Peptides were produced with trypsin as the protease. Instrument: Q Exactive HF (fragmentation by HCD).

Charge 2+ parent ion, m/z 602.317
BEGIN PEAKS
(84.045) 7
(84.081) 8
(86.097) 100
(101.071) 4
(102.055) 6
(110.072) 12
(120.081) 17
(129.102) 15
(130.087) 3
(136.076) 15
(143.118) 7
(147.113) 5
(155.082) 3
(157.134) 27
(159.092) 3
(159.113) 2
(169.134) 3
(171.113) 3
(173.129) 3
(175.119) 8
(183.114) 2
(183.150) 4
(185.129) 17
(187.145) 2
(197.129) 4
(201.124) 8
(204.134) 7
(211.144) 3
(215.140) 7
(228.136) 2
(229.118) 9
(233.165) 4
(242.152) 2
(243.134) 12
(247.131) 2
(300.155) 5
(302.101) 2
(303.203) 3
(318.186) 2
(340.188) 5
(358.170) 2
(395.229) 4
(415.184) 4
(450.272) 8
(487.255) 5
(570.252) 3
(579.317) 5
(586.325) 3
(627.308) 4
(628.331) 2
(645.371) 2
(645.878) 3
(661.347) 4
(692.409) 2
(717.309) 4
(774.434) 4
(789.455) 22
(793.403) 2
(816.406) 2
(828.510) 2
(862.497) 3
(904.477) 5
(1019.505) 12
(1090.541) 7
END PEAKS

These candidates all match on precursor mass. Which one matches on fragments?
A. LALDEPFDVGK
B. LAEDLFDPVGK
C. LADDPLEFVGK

Candidate C. How many b and y ions does each candidate match? 6 for A, 6 for B and 13 for C.

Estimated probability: 99%
Annotated peaks: 84.045 (imm E-H2O), 84.081 (imm K-NH3), 86.097 (imm L/I), 102.055 (imm E), 120.081 (imm F), 129.102 (y1-H2O), 130.087 (y1-NH3), 147.113 (y1), 157.134 (a2), 183.150 (internal-PL-CO), 185.129 (b2), 204.134 (y2), 211.144 (internal-PL), 215.140 (internal-LE-CO), 243.134 (internal-LE), 300.155 (b3), 302.101 (internal-ADD), 303.203 (y3), 340.188 (internal-PLE), 395.229 (y7^2), 415.184 (b4), 450.272 (y4), 487.255 (internal-PLEF), 579.317 (y5), 586.325 (internal-PLEFV), 789.455 (y7), 904.477 (y8), 1019.505 (y9), 1090.541 (y10)